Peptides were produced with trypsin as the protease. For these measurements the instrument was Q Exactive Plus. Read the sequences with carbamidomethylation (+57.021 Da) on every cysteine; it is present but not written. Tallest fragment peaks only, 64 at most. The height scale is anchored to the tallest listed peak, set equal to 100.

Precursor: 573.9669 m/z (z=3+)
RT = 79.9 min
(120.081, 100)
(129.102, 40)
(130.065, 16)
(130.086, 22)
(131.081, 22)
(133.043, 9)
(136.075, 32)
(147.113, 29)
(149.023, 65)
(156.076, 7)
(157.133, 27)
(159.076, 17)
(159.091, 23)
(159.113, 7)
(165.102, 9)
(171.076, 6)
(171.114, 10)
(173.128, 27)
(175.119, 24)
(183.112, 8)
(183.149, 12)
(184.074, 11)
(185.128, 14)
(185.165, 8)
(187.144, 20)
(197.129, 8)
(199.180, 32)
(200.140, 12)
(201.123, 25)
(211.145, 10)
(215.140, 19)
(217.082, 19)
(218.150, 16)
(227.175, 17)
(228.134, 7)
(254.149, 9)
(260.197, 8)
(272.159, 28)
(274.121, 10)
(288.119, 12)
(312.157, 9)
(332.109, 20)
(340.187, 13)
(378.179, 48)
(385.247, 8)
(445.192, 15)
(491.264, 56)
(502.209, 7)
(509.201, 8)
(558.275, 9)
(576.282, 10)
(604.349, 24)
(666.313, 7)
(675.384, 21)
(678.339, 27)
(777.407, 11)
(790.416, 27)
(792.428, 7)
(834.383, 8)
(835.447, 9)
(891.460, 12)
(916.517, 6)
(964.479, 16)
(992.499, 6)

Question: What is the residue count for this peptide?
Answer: It has 16 residues.

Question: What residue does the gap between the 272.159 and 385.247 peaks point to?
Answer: The gap comes to 113.088. The residue that fits is leucine or isoleucine (L/I), residue mass 113.084.

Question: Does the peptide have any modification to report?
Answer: Modifications to report: none.

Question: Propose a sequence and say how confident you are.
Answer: SALLTDDLTDAIICAK
Match probability: 99%

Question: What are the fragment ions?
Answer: 491.26 y4; 378.18 y3; 129.10 y1-H2O; 147.11 y1; 272.16 b3; 790.42 y7; 201.12 y2-NH3; 604.35 y5; 130.09 y1-NH3; 131.08 a2; 675.38 y6; 332.11 internal TDD; 159.08 b2; 218.15 y2; 445.19 internal LTDD; 288.12 internal TDA; 891.46 y8; 200.14 y2-H2O; 254.15 b3-H2O; 133.04 imm C(cam); 385.25 b4

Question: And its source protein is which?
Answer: Glycosyl hydrolases family 22 (GH22) domain-containing protein (JEQ12_004218, A0A835ZTT5), residues 120 to 135.

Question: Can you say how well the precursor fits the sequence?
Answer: The m/z should be 573.9660 in theory, so the error is +1.6 ppm.